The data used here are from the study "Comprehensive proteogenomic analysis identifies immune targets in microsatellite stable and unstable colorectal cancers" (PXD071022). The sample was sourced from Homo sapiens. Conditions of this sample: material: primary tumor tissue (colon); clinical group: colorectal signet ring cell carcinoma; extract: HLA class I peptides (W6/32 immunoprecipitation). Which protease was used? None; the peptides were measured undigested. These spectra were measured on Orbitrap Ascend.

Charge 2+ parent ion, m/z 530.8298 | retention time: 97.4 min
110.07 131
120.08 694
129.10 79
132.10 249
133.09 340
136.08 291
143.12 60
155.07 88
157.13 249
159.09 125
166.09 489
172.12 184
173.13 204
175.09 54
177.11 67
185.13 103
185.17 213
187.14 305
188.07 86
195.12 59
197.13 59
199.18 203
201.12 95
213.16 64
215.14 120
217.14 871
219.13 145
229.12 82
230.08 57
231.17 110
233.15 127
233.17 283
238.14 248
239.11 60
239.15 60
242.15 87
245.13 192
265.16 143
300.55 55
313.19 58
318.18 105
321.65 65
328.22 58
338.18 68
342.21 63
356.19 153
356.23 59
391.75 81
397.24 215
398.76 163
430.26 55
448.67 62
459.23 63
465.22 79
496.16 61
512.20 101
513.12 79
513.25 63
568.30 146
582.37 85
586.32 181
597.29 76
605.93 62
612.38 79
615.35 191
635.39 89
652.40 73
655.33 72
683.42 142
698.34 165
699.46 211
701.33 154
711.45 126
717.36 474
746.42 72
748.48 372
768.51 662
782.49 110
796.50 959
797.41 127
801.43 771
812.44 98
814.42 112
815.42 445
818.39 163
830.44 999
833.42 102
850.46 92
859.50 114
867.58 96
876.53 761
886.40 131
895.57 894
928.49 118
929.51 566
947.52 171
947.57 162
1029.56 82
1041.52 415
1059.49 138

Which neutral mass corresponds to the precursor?
M = (m/z − 1.00728) × 2 = 1059.645 Da.

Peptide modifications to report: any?
No modifications to list.

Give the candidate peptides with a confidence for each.
LAQLRTLVF
Posterior probability: 99%
Runners-up: none close

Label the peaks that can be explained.
796.50 b7 | 895.57 b8 | 876.53 y7 | 120.08 Imm-F | 768.51 a7 | 166.09 y1 | 748.48 y6 | 157.13 a2 | 398.76 b7^2 | 947.57 y8 | 265.16 y2 | 683.42 b6 | 185.13 b2 | 867.58 a8 | 635.39 y5 | 582.37 b5 | 342.21 b6^2 | 313.19 b3

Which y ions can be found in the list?
y1, y2, y5, y6, y7 and y8.

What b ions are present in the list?
b2, b3, b5, b6, b7 and b8.